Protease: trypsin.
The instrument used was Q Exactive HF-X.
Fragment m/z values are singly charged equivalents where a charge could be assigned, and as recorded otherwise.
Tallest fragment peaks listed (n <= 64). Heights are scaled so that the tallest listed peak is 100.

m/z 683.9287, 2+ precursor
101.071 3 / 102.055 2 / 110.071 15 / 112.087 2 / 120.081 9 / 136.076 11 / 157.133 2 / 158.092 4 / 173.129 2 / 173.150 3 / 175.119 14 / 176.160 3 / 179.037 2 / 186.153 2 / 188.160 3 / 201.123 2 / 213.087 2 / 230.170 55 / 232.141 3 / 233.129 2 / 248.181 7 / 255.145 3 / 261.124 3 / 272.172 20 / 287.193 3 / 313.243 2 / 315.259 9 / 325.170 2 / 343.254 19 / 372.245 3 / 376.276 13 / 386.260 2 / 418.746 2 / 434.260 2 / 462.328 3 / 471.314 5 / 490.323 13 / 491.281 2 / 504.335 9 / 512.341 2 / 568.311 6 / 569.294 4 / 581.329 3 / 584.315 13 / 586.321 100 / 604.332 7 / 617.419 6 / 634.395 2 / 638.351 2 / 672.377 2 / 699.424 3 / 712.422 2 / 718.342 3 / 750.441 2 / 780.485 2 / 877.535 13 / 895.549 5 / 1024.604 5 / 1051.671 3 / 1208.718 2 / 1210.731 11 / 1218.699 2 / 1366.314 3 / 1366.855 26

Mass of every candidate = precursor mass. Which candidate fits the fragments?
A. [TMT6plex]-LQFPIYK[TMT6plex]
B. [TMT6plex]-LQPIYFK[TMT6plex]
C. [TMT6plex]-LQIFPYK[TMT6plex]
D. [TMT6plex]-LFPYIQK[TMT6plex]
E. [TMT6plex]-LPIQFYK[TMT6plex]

The answer is D, [TMT6plex]-LFPYIQK[TMT6plex]. How many b and y ions does each candidate match? 4 for A, 4 for B, 4 for C, 9 for D and 3 for E.

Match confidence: very strong, 99%
Ion assignments: 101.071 = immonium Q | 120.081 = immonium F | 136.076 = immonium Y | 230.170 = cleaved tag | 315.259 = a1 | 343.254 = b1 | 376.276 = y1 | 462.328 = a2 | 490.323 = b2 | 504.335 = y2 | 617.419 = y3 | 750.441 = b4 | 780.485 = y4 | 877.535 = y5 | 1024.604 = y6 | 1366.855 = precursor